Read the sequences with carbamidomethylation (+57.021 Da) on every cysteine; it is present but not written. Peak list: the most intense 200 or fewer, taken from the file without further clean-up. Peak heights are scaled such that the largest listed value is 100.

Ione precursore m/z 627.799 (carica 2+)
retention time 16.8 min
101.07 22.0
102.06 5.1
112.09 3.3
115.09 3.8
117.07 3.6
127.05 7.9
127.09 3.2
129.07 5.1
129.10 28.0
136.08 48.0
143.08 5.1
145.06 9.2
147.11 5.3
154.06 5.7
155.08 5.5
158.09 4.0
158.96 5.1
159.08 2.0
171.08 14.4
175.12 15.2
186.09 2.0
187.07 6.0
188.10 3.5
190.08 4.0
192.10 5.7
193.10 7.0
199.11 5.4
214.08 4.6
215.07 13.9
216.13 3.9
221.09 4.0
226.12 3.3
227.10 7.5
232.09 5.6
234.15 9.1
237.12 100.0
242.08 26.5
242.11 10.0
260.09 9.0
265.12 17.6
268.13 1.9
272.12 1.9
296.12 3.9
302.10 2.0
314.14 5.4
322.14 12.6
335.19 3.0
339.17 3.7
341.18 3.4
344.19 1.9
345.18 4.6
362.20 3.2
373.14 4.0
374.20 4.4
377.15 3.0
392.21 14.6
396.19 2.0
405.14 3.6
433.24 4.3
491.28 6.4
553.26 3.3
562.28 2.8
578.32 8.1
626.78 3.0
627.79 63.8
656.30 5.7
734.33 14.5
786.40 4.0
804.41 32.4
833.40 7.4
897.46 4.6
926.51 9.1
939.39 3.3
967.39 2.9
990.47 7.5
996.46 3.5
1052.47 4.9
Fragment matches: 147.11 y1 +K; 234.15 y2 +S; 335.19 y3 +T; 392.21 y4 +G; 491.28 y5 +V; 578.32 y6 +S; 804.41 y8 +PE; 990.47 y10 +GE; 265.12 b2 +TY; 322.14 b3 +G; 129.10 y1-H2O; 216.13 y2-H2O; 374.20 y4-H2O; 345.18 y7-H2O 2+; 786.40 y8-H2O; 237.12 a2; 627.79 precursor 2+; 159.08 internal GT; 187.07 internal GE; 193.10 internal YG-CO; 199.11 internal EP-CO; 221.09 internal YG; 227.10 internal EP; 296.12 internal PES-H2O; 314.14 internal PES; 102.06 immonium E; 136.08 immonium Y
Best match: TYGEPESVGTSK
Conf.: 99%
Not ruled out: none
Mods: none | Monoisotopic mass: 1253.5776 Da | Share of listed intensity explained: 58% | Cleavages seen: 9 of 11 | Order taken from the database: T1-Y2, P5-E6

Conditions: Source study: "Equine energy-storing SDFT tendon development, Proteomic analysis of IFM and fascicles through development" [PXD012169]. This one is from Equus caballus. Proteolysis: trypsin. Spectra were acquired on Q Exactive.